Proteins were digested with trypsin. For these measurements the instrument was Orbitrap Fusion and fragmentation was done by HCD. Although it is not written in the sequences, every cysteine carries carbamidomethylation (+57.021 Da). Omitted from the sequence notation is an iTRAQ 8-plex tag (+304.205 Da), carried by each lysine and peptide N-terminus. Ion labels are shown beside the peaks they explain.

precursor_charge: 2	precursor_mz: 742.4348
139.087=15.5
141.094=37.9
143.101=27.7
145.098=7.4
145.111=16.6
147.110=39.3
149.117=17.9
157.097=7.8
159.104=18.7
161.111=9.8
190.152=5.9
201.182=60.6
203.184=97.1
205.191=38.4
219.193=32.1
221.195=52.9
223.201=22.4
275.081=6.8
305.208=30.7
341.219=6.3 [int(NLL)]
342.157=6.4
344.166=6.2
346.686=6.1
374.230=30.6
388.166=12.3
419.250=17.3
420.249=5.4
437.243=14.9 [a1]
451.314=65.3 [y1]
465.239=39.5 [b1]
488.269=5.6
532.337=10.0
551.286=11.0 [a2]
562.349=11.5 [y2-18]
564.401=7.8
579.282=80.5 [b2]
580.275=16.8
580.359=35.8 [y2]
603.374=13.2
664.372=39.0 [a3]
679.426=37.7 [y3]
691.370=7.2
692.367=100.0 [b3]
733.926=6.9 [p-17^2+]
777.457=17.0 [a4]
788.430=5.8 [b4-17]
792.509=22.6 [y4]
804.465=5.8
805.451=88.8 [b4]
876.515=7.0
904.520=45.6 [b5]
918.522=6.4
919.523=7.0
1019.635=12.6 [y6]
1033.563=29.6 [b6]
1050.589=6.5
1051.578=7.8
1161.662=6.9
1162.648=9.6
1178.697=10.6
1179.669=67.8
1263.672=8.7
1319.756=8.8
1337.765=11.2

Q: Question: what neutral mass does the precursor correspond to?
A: Taking the proton mass 1.00728 off the m/z and then multiplying by 2 gives 1482.855 Da.

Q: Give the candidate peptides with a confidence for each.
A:
1) CNLLVEK (99%)

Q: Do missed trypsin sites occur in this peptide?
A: None present.